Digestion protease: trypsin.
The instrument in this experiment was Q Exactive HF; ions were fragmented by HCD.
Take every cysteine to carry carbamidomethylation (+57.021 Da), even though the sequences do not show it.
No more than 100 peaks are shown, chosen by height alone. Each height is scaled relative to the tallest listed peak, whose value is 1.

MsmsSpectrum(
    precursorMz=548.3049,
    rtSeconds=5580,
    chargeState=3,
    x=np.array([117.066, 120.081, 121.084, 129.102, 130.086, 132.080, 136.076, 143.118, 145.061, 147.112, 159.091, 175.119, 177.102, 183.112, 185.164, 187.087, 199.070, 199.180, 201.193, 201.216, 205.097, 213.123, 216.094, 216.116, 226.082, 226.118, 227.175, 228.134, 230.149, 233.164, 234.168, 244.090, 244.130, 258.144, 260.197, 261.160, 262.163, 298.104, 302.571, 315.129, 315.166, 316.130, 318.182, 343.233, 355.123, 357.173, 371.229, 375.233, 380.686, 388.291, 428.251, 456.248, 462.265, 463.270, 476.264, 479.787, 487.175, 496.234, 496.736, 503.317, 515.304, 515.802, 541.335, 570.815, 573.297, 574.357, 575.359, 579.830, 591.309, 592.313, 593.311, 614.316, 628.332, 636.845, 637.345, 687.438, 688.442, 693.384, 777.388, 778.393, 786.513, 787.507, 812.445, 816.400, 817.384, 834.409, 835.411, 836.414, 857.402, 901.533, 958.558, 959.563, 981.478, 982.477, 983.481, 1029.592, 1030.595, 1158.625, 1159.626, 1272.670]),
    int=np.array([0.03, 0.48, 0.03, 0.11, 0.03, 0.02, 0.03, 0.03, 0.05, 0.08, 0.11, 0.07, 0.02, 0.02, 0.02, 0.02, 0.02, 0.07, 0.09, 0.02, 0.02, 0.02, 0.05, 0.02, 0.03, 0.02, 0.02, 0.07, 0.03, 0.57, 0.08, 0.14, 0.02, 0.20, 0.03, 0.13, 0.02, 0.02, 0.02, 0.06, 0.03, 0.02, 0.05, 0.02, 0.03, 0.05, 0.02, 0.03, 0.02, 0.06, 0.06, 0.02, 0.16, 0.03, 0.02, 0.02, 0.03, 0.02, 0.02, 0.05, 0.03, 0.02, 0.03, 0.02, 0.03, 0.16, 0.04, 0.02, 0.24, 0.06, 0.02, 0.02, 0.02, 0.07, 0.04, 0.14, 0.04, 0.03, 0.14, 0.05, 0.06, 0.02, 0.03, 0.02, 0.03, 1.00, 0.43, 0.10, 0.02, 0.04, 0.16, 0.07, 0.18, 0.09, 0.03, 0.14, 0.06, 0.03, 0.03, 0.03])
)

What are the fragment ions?
147.11 y1 +K, 260.20 y2 +I, 388.29 y3 +K, 503.32 y4 +D, 574.36 y5 +A, 687.44 y6 +L, 786.51 y7 +V, 901.53 y8 +D, 958.56 y9 +G, 479.79 y9^2, 1029.59 y10 +A, 515.30 y10^2, 1158.63 y11 +E, 579.83 y11^2, 1272.67 y12 +N, 636.85 y12^2, 693.38 y13^2 +I, 145.06 b2 +SG, 258.14 b3 +L, 371.23 b4 +I, 614.32 b6 +NE, 857.40 b9 +AGD, 129.10 y1-H2O, 130.09 y1-NH3, 570.82 y11-H2O^2, 628.33 y12-NH3^2, 117.07 a2, 230.15 a3, 343.23 a4, 315.13 internal NEA, 315.17 internal ADK, 428.25 internal LADK, 316.13 internal NEA 13C, 515.80 y10^2 13C, 575.36 y5 13C, 637.35 y12^2 13C, 688.44 y6 13C, 959.56 y9 13C, 1030.60 y10 13C, 1159.63 y11 13C

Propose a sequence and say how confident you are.
SGLINEAGDVLADKIK
How sure: 0.99
Runners-up: none close
Probable second peptide in the scan: LFGWESSLR/2 at m/z 547.79, with 175.12 y1, 261.16 b2, 318.18 b3, 375.23 y3, 462.27 y4, 591.31 y5, 777.39 y6, 834.41 y7, 981.48 y8